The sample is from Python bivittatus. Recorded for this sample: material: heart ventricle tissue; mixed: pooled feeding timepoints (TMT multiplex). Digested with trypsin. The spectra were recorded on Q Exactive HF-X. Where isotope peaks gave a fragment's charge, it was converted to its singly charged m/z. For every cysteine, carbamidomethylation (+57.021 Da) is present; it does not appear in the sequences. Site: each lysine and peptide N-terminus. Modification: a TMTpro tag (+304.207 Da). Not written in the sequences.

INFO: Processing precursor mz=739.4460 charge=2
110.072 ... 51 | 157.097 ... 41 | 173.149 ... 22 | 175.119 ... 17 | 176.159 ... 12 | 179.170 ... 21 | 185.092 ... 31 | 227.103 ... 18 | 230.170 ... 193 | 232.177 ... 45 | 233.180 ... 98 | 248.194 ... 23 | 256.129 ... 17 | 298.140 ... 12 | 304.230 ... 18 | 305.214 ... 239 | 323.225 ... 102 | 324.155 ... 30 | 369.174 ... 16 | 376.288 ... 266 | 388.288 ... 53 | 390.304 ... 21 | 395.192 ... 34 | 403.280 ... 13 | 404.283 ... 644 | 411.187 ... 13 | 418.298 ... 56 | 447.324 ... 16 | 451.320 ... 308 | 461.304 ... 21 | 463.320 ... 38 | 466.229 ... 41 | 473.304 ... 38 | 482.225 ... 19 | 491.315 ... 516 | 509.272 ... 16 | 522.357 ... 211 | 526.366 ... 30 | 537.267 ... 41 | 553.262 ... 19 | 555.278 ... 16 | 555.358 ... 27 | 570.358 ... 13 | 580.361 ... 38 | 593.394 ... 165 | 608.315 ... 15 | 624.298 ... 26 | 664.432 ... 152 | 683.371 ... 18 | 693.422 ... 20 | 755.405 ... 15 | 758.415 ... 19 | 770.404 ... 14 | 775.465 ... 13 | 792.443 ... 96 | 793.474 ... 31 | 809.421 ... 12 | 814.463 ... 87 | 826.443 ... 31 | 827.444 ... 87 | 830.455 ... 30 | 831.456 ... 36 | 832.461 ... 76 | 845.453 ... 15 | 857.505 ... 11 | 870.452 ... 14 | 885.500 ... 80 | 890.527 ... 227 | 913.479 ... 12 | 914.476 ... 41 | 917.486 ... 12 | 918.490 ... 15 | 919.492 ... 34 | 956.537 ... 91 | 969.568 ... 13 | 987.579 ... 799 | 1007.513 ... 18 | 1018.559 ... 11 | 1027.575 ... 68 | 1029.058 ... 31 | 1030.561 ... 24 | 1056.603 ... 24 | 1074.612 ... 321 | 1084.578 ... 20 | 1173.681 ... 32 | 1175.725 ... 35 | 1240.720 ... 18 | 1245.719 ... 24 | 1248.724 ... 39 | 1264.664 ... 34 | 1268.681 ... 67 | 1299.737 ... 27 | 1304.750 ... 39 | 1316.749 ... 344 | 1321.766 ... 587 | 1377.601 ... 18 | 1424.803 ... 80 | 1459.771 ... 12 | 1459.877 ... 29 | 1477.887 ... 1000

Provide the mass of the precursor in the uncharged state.
Neutral mass = 2 × (m/z − 1.00728) = 1476.877 Da.

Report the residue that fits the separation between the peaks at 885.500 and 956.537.
Difference 71.037, in line with alanine (A) (residue mass 71.037).

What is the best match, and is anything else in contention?
VSPPEAAAK - 0.99

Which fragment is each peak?
* 157.10 = internal-SP-CO
* 185.09 = internal-SP
* 227.10 = internal-PE
* 298.14 = internal-PEA
* 305.21 = cleaved tag
* 324.16 = internal-PPE
* 369.17 = internal-PEAA
* 376.29 = a1
* 395.19 = internal-PPEA
* 404.28 = b1
* 411.19 = internal-SPPE
* 451.32 = y1
* 463.32 = a2
* 466.23 = internal-PPEAA
* 473.30 = b2-H2O
* 491.32 = b2
* 522.36 = y2
* 537.27 = internal-PPEAAA
* 570.36 = b3-H2O
* 593.39 = y3
* 664.43 = y4
* 775.47 = y5-H2O
* 793.47 = y5
* 814.46 = b5
* 857.51 = a6
* 885.50 = b6
* 890.53 = y6
* 956.54 = b7
* 969.57 = y7-H2O
* 987.58 = y7
* 1027.58 = b8
* 1056.60 = y8-H2O
* 1074.61 = y8
* 1477.89 = prec

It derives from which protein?
Junctophilin (JPH2, A0A9F2NV26), residues 705 to 713.